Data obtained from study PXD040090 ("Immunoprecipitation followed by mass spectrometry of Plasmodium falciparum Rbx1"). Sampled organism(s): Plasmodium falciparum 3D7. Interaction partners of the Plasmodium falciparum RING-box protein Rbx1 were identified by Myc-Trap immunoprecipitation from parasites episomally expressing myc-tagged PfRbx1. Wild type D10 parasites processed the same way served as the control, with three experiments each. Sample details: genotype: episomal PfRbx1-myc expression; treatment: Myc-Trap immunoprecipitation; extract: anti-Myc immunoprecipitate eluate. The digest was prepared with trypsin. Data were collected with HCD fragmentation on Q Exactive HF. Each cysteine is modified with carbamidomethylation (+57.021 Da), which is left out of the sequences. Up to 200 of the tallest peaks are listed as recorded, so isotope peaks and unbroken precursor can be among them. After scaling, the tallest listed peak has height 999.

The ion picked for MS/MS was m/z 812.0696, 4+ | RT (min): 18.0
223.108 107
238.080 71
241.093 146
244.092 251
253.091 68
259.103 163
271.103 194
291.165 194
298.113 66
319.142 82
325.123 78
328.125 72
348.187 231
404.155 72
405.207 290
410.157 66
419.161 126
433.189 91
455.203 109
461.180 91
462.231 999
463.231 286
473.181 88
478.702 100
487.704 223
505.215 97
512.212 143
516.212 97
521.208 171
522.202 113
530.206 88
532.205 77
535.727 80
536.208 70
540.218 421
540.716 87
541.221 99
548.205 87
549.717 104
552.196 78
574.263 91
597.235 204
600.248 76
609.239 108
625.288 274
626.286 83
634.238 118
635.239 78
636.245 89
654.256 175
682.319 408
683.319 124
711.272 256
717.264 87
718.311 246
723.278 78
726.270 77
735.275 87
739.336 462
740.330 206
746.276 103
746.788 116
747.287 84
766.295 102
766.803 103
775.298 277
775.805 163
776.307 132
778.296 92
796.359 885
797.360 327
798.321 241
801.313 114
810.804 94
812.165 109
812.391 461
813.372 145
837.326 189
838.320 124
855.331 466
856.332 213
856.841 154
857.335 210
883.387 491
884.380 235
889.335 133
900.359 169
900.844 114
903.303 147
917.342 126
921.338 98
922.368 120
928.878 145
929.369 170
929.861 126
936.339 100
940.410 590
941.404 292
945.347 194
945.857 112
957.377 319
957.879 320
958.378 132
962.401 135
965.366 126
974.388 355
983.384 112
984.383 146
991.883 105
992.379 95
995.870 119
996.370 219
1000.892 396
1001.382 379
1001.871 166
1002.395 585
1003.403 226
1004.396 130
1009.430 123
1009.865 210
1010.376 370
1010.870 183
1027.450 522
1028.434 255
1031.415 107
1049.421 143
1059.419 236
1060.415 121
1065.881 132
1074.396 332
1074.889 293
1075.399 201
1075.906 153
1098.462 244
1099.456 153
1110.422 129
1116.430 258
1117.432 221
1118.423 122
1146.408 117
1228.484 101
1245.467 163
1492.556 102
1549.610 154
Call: GGSGGSHGGGSGFGGESGGSYGGGEEASGSGGGYGGGSGK with a sodium ion in place of a proton (+21.982 Da) (unlocalised) (90%)
Source protein: Keratin, type I cytoskeletal 9 (KRT9, P35527)
Precursor neutral mass: 3244.249 Da
Peak labels:
223.108,y6-NH3++
241.093,b4-H2O
244.092,internal GGE
259.103,b4
291.165,y3
298.113,b5-H2O
348.187,y4
405.207,y5
419.161,b12-H2O++
433.189,y11-H2O++
462.231,y6
463.231,y6 13C
505.215,y13-H2O++
521.208,b14-H2O++
522.202,b7-H2O
530.206,b14++
540.218,b7
541.221,b7 13C
549.717,b15-H2O++
597.235,b8
625.288,y7
626.286,y7 13C
636.245,b9-H2O
654.256,b9
682.319,y8
683.319,y8 13C
711.272,b10
739.336,y9
746.788,y18++
747.287,y18++ 13C
766.295,y19-H2O++
766.803,y19-H2O++ 13C
775.298,y19++
775.805,y19++ 13C
776.307,y19++ 13C2
796.359,y10
797.360,y10 13C
798.321,b11
837.326,b12-H2O
855.331,b12
856.332,b12 13C
857.335,b12 13C2
883.387,y11
900.359,y21++
928.878,y22++
940.410,y12
957.377,y23++
957.879,y23++ 13C
958.378,y23++ 13C2
984.383,b13-H2O
991.883,y24-H2O++
992.379,y24-H2O++ 13C
1000.892,y24++
1002.395,b13
1003.403,b13 13C
1009.430,y13-H2O
1009.865,b25++
1027.450,y13
1059.419,b14
1060.415,b14 13C
1074.396,b26++
1074.889,b26++ 13C
1075.399,b26++ 13C2
1075.906,b26++ 13C3
1098.462,y14
1099.456,y14 13C
1116.430,b15
1117.432,b15 13C
1245.467,b16
1549.610,y19